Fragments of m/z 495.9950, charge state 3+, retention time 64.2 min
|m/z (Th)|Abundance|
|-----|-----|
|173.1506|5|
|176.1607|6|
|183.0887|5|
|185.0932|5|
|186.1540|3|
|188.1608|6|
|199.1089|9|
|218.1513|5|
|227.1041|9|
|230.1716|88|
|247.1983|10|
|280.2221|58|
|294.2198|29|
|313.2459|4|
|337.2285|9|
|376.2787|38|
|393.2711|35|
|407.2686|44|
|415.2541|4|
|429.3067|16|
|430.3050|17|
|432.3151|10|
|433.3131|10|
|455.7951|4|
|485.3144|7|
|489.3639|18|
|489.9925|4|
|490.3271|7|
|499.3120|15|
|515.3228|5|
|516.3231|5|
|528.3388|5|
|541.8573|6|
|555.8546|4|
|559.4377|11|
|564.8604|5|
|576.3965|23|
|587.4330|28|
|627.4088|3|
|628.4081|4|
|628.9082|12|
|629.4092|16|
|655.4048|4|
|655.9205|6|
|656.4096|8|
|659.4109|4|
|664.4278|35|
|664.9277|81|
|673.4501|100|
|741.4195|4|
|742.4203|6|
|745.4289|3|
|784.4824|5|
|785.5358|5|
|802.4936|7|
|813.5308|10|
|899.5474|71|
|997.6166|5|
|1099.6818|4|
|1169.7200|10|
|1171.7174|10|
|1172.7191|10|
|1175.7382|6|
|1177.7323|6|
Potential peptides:
1. (tmt)-K(tmt)PEPSIK(tmt) (0.99)
Chemical formula: C60[13C]12H123N12[15N]3O17 | Theoretical neutral mass: 1484.9535 Da | Matched intensity: 54% | Bond coverage: 6 of 6 | From protein: asparaginase (Dhaf_3068, B8G030) | Protein positions: 191-197 | Organism: Desulfitobacterium hafniense | Precursor neutral mass: 1484.963 Da
Peak assignments:
376.2787 y1
489.3639 y2
576.3965 y3
673.4501 y4
337.2285 y4++
802.4936 y5
899.5474 y6
587.4330 b1
294.2198 b1++
813.5308 b3
407.2686 b3++
455.7951 b4++
997.6166 b5
499.3120 b5++
555.8546 b6++
784.4824 y5-H2O
559.4377 a1
785.5358 a3
489.9925 precursor-H2O+++
185.0932 int. PS
199.1089 int. PE-CO
227.1041 int. PE
230.1716 intact tag
490.3271 precursor-H2O+++ isotope

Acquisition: Sample from Desulfitobacterium hafniense DCB-2. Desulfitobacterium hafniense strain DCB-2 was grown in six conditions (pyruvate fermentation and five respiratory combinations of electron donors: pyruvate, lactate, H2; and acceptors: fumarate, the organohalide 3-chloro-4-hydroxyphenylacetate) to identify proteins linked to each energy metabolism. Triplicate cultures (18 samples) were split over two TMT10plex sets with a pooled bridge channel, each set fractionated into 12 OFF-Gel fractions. Sample details: strain: DCB-2; material: cells; extract: OFF-Gel peptide fraction; fraction: 11. The digestion used trypsin. Note that the data were acquired on Orbitrap Fusion Lumos with HCD fragmentation.